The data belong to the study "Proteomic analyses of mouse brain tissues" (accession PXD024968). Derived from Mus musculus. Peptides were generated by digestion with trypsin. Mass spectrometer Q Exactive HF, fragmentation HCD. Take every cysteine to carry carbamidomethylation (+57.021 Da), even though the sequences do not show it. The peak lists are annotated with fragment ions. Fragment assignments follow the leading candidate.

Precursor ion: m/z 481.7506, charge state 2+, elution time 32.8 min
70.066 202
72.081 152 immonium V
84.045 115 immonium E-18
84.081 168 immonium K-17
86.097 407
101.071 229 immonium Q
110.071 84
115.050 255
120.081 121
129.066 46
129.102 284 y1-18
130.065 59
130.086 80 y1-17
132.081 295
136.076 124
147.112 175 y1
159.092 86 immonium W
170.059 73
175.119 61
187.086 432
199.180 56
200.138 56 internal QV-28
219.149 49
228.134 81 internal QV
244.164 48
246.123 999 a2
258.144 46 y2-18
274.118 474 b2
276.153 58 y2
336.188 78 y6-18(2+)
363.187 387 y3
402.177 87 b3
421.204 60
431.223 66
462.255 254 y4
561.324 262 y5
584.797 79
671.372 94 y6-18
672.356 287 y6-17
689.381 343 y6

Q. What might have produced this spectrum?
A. SWQVVSEK
Chance of being right: 99%
Next best: none

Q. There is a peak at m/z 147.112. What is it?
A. You are looking at y1 at m/z 147.112, which corresponds to the last residue (K), charge 1+.

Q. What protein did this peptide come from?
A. Titin (Ttn, A2ASS6), residues 30283 to 30290.

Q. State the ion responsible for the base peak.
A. m/z 246.123 is assigned as a2, that is, the first 2 residues (SW), charge 1+, minus CO.